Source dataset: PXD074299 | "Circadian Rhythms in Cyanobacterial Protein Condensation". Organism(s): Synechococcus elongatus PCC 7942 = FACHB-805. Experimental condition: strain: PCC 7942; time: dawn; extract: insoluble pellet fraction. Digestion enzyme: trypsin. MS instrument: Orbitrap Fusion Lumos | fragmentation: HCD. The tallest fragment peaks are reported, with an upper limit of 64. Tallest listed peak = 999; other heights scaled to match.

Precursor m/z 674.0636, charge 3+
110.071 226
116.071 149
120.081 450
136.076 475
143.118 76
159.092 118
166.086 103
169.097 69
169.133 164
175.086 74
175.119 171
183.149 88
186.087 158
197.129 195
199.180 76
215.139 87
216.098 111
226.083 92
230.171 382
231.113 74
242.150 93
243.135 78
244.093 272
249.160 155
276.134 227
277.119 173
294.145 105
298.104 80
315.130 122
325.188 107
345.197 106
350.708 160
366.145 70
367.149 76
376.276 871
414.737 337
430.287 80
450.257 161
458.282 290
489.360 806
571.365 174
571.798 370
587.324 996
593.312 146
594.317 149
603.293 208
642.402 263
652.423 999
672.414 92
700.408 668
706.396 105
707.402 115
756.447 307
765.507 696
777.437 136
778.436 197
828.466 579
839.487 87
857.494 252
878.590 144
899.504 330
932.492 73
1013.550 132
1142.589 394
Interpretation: [+229.1629]-DIEIQANEILYIK[+229.1629]
Probability correct: 0.99
Modifications: a TMT 6/10/11-plex tag on the N-terminus and a TMT 6/10/11-plex tag on K13
Chemical formula: C87[13C]8H156N18[15N]2O27
Intensity explained: 59%
Organism: Synechococcus elongatus
Observed mass: 2019.169 Da
Order not fixed by the main ion series: none
Assigned peaks:
110.071 226 ?
116.071 149 ?
120.081 450 ?
136.076 475 immonium Y
143.118 76 ?
159.092 118 ?
166.086 103 ?
169.097 69 ?
169.133 164 ?
175.086 74 ?
175.119 171 ?
183.149 88 ?
186.087 158 internal AN
197.129 195 ?
199.180 76 ?
215.139 87 internal IE-CO
216.098 111 internal NE-CO
226.083 92 internal NE-H2O
230.171 382 tag ion
231.113 74 ?
242.150 93 internal IQ
243.135 78 internal IE
244.093 272 internal NE
249.160 155 ?
276.134 227 ?
277.119 173 ?
294.145 105 ?
298.104 80 ?
315.130 122 internal ANE
325.188 107 ?
345.197 106 b(1)
350.708 160 ?
366.145 70 ?
367.149 76 ?
376.276 871 y(1)
414.737 337 ?
430.287 80 a(2)
450.257 161 ?
458.282 290 b(2)
489.360 806 y(2)
571.365 174 ?
571.798 370 ?
587.324 996 b(3)
593.312 146 ?
594.317 149 ?
603.293 208 ?
642.402 263 ?
652.423 999 y(3)
672.414 92 a(4)
700.408 668 b(4)
706.396 105 ?
707.402 115 ?
756.447 307 ?
765.507 696 y(4)
777.437 136 ?
778.436 197 ?
828.466 579 b(5)
839.487 87 ?
857.494 252 ?
878.590 144 y(5)
899.504 330 b(6)
932.492 73 ?
1013.550 132 b(7)
1142.589 394 b(8)